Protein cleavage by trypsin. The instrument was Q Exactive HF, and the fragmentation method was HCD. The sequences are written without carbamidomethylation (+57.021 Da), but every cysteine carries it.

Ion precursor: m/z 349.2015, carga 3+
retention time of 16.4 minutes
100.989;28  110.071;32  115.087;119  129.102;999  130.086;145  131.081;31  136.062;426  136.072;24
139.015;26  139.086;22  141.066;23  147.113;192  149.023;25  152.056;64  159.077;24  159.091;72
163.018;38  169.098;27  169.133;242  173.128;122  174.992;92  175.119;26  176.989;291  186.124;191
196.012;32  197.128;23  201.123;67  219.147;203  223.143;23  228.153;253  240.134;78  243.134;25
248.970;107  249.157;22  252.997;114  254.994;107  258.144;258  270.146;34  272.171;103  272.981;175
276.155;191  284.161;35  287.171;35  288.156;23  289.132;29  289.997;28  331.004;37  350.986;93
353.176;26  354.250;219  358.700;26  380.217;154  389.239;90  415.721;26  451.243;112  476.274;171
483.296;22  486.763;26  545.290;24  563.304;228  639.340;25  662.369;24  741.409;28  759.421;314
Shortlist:
1. TGKPVSSIEK, almost certain
Molecular formula: C45H80N12O16
Calculated mass: 1044.5815 Da
Matched intensity: 45%
Backbone bonds with an ion: 8 of 9
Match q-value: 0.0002
Measured neutral mass: 1044.583 Da
Assigned peaks:
147.113,y1
276.155,y2
389.239,y3
476.274,y4
563.304,y5
662.369,y6
759.421,y7
380.217,y7++
159.077,b2
287.171,b3
483.296,b5
129.102,y1-H2O
130.086,y1-NH3
258.144,y2-H2O
545.290,y5-H2O
741.409,y7-H2O
141.066,b2-H2O
270.146,b3-NH3
639.340,b7-H2O
131.081,a2
284.161,PVS internal
288.156,SSI internal